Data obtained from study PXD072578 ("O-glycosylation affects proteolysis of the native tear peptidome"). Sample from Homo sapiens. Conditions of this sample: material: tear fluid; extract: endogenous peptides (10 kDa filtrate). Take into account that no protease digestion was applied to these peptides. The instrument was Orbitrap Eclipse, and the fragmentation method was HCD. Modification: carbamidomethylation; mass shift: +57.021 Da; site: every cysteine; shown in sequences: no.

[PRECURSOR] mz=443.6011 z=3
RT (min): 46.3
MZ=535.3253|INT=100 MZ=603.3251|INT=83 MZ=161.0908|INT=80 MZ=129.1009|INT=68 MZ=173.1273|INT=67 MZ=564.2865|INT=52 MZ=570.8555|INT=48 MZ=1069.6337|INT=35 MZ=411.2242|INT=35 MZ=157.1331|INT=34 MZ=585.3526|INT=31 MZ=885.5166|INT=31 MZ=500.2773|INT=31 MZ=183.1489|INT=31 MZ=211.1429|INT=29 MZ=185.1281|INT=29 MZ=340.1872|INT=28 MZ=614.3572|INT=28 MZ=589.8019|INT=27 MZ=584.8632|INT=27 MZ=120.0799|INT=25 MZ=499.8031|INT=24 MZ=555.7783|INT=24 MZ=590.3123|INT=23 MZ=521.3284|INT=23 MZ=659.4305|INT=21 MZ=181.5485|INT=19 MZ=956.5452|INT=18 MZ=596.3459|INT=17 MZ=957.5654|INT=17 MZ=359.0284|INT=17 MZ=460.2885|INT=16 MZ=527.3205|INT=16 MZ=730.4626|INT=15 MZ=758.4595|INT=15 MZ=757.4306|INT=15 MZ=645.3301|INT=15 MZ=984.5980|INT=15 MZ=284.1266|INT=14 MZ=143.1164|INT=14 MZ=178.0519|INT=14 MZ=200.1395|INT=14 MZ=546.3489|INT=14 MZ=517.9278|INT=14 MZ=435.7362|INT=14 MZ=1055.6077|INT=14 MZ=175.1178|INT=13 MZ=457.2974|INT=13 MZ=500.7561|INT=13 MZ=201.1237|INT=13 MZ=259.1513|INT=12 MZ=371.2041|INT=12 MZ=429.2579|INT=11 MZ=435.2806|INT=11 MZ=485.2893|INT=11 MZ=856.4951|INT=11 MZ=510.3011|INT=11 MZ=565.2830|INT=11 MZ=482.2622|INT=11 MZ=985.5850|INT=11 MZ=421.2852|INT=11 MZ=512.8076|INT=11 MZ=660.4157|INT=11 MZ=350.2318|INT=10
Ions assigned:
F immonium 120.0799
a2 157.1331
y2 161.0908
b2 185.1281
internal PLE 340.1872
internal APLE 411.2242
b8(2+) 435.2806
b4 460.2885
b9(2+) 499.8031
y10-17(2+) 500.2773
b10(2+) 535.3253
b11(2+) 584.8632
b6 659.4305
b10 1069.6337
Sequences that fit:
1. LAKFKAPLEAVAA (near certain, 99%)
Modifications: none
Elemental formula: C63H105N15O16
Intensity explained: 32%
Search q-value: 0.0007
Protein match: Secretoglobin family 1D member 1 (SCGB1D1, O95968)
Position in protein: 46-58
Organism: Homo sapiens
Order taken from the database: L1-A2, K3-F4, K5-A6, P7-L8